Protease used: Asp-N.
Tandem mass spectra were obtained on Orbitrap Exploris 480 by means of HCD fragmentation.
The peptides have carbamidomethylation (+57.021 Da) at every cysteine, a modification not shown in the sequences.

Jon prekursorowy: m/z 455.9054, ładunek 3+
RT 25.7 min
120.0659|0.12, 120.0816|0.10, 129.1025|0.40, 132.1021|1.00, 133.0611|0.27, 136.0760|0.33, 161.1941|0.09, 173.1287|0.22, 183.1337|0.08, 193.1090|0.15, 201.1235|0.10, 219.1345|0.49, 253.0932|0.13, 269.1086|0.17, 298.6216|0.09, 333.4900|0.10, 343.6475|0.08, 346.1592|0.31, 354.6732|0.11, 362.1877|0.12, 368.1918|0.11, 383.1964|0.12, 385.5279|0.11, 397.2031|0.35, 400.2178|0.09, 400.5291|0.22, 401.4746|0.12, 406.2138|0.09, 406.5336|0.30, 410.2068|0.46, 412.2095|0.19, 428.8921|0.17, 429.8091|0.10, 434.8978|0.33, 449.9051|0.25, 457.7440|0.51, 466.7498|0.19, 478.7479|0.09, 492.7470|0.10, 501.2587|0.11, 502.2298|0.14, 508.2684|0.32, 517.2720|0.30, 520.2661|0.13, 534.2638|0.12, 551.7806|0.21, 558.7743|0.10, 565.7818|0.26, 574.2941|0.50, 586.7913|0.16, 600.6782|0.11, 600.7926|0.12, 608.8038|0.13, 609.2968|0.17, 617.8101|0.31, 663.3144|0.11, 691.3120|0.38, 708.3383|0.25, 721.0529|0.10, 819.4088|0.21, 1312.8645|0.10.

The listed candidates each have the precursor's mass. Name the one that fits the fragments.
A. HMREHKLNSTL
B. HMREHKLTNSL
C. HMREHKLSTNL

B
The b and y ions that match come to 8 for A, 11 for B and 8 for C.

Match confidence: 0.99
Fragment ions: 132.10 y1 | 201.12 y2-H2O | 219.13 y2 | 269.11 b2 | 346.16 b5^2+ | 410.21 b6^2+ | 449.91 p-H2O^3+ | 457.74 b7-H2O^2+ | 466.75 b7^2+ | 508.27 b8-H2O^2+ | 517.27 b8^2+ | 565.78 b9-NH3^2+ | 574.29 b9^2+ | 608.80 b10-H2O^2+ | 609.30 b10-NH3^2+ | 617.81 b10^2+ | 663.31 a5 | 691.31 b5 | 819.41 b6